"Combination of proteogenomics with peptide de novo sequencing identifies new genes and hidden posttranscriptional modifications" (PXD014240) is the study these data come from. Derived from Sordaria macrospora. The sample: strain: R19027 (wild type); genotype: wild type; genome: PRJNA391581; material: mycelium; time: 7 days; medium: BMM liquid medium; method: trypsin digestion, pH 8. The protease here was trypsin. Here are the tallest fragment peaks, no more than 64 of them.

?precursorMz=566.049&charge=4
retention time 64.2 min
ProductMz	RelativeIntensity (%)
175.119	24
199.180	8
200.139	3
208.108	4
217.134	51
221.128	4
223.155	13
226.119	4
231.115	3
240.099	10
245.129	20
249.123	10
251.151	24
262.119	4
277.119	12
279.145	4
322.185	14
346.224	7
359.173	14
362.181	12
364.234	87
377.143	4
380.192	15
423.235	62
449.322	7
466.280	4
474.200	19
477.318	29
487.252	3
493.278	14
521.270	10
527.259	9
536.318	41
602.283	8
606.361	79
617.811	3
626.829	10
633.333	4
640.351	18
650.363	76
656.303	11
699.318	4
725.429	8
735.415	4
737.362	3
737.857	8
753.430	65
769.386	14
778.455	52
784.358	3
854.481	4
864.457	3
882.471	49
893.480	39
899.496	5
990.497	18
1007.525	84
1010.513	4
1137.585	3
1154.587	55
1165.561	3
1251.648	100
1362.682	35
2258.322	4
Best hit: LIHIEFEQPFNDKNITFR
Probability: 99%
Other possibilities: n/a
PTMs: none
Backbone bonds with an ion: 15 of 17
Protein: Phosphoribosylformylglycinamidine synthase (SMACR_03769, A0A8S8ZIR4)
Residues: 115-132
Protein's organism: Sordaria macrospora
Neutral mass: 2260.167 Da
Order taken from the database: L1-H3
Annotated peaks: 175.119 is y1; 322.185 is y2; 423.235 is y3; 536.318 is y4; 650.363 is y5; 778.455 is y6; 893.480 is y7; 1007.525 is y8; 1154.587 is y9; 1251.648 is y10; 364.234 is b3; 477.318 is b4; 606.361 is b5; 753.430 is b6; 882.471 is b7; 633.333 is y5-NH3; 990.497 is y8-NH3; 617.811 is y10-NH3++; 1362.682 is y11-NH3; 346.224 is b3-H2O; 735.415 is b6-H2O; 864.457 is b7-H2O; 199.180 is a2; 449.322 is a4; 725.429 is a6; 854.481 is a7; 217.134 is internal-PF-CO; 221.128 is internal-TF-CO; 223.155 is internal-IH-CO; 226.119 is internal-QP; 245.129 is internal-PF; 249.123 is internal-TF; 251.151 is internal-IH; 262.119 is internal-FN; 277.119 is internal-EF; 359.173 is internal-PFN; 362.181 is internal-HIE-H2O; 377.143 is internal-FND; 380.192 is internal-HIE; 474.200 is internal-PFND; 493.278 is internal-IHIE; 527.259 is internal-HIEF